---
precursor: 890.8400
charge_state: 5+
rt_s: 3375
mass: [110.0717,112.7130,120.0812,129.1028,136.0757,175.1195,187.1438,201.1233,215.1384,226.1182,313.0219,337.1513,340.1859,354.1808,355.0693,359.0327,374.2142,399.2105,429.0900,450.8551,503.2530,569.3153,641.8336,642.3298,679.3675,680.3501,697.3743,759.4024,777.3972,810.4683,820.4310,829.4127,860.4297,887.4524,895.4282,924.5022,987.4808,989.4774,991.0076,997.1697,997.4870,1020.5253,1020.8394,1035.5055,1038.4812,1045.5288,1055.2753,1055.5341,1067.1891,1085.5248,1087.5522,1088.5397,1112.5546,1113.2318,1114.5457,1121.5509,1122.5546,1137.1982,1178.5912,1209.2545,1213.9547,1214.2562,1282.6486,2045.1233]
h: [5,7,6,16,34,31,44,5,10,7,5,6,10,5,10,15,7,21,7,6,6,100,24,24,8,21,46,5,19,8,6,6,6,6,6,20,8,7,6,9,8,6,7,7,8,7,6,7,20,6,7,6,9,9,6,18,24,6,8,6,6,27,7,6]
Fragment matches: y1 +R (175.1195) | y3 +SH (399.2105) | y5 +GI (569.3153) | y6 +Q (697.3743) | y7 +L (810.4683) | y8 +N (924.5022) | y9 +Y (1087.5522) | y24 3+ (1020.8394) | b2 +TI (215.1384) | b7 (829.4127) | b10 +AVD (1114.5457) | b29 3+ (1214.2562) | y6-H2O (679.3675) | y6-NH3 (680.3501) | y6-H2O 2+ (340.1859) | y17-NH3 2+ (1038.4812) | a2 (187.1438) | int. IS (201.1233) | Imm-H (110.0717) | Imm-F (120.0812) | Imm-Y (136.0757)
Top hit: TIENKQDAVDYLTWTFLYRRMTQNPN(+0.98)YYNLQGISHR - 30%; else TIENKQDAVDYLTWTFLYRRMTQ(+0.98)NPNYYNLQGISHR - 30%; else TIENKQDAVDYLTWTFLYRRMTQN(+0.98)PNYYNLQGISHR - 20%; else TIENKQDAVDYLTWTFLYRRMTQNPNYYNLQGISHR isolated at M+1 - 5%
Precursor neutral mass: 4449.164 Da

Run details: Sampled organism(s): Homo sapiens. Protein cleavage by trypsin. The technique used to fragment the peptides was HCD.